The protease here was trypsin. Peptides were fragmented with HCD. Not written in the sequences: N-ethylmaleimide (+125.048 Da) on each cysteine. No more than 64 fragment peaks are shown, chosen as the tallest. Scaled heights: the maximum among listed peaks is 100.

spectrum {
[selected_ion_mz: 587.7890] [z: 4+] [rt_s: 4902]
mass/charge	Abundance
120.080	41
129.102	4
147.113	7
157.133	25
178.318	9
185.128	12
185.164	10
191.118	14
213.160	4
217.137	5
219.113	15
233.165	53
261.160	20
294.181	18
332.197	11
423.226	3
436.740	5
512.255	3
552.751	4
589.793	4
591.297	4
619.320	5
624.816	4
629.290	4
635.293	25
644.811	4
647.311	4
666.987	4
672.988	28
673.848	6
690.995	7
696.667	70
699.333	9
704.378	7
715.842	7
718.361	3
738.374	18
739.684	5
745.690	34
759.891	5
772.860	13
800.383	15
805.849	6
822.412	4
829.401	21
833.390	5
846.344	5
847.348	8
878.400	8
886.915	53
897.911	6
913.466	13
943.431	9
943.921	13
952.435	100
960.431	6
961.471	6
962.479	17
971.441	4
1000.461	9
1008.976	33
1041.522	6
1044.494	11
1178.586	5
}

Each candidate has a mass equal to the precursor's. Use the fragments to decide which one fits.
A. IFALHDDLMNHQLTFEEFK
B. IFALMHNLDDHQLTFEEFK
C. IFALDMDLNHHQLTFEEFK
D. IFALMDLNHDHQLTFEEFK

Candidate D.

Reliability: 99%
Peak labels:
mz,ion
120.080,imm. F
129.102,y1-H2O
147.113,y1
157.133,int(AL-CO)
185.128,int(AL)
191.118,int(FA-CO)
219.113,int(FA)
233.165,a2
261.160,b2
294.181,y2
332.197,b3
423.226,y3
512.255,y8-H2O++
589.793,y9++
635.293,y15+++
647.311,y10++
672.988,y16+++
696.667,y17+++
699.333,y5
715.842,y11++
745.690,y18+++
772.860,y12++
800.383,y6
829.401,y13++
878.400,y14-NH3++
886.915,y14++
913.466,y7
943.431,y15-H2O++
943.921,y15-NH3++
952.435,y15++
1000.461,y16-NH3++
1008.976,y16++
1041.522,y8
1044.494,y17++
1178.586,y9